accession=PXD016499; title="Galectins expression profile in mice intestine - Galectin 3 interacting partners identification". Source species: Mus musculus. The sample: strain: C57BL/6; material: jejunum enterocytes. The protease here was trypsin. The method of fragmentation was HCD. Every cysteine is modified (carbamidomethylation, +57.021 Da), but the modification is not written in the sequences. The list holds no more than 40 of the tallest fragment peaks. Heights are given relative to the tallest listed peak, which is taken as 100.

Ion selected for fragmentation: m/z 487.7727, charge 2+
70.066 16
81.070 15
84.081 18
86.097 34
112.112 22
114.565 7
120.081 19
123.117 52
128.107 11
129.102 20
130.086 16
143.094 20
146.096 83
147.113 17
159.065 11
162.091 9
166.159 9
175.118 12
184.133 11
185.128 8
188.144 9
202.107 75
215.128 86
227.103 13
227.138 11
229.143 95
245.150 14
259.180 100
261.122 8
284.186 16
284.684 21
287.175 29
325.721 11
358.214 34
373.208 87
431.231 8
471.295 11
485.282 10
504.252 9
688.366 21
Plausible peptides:
- [+26.0157]-IFALMPEK (85%)
Theoretical neutral mass: 973.5307 Da | Error: +0.2 ppm | Bond coverage: 5 of 7 | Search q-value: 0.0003 | From protein: Small ribosomal subunit protein mS39 (Ptcd3, Q14C51) | Protein's organism: Mus musculus | Neutral mass: 973.531 Da
Peak assignments:
* 147.113 = y1
* 373.208 = y3
* 504.252 = y4
* 688.366 = y6
* 287.175 = b2
* 358.214 = b3
* 471.295 = b4
* 129.102 = y1-H2O
* 130.086 = y1-NH3
* 112.112 = a1
* 259.180 = a2
* 70.066 = imm P
* 84.081 = imm K-NH3
* 86.097 = imm L/I
* 120.081 = imm F